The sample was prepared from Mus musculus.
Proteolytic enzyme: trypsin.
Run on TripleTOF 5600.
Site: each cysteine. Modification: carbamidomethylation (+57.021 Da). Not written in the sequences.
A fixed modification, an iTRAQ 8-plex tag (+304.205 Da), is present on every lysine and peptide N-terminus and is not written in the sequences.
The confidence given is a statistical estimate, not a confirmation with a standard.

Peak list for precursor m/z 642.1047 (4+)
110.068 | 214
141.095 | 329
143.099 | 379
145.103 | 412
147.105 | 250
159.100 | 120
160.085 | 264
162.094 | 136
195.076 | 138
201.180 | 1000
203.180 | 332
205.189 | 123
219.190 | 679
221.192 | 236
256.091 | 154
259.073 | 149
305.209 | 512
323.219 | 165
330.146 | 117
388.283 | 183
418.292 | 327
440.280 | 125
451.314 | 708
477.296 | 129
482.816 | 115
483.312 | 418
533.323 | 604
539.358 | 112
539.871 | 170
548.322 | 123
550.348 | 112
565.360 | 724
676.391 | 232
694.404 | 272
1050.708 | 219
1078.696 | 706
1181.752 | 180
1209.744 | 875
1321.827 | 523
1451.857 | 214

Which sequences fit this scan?
IDKLMIEM[Oxidation]DGTENK [confident, 98%]

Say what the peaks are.
305.209 intact tag; 418.292 b1; 451.314 y1; 483.312 b3^2; 533.323 b2; 548.322 y2-NH3; 565.360 y2; 676.391 y3-H2O; 694.404 y3; 1050.708 a4; 1078.696 b4; 1181.752 a5; 1209.744 b5; 1451.857 b7

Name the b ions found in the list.
b1, b2, b3, b4, b5 and b7.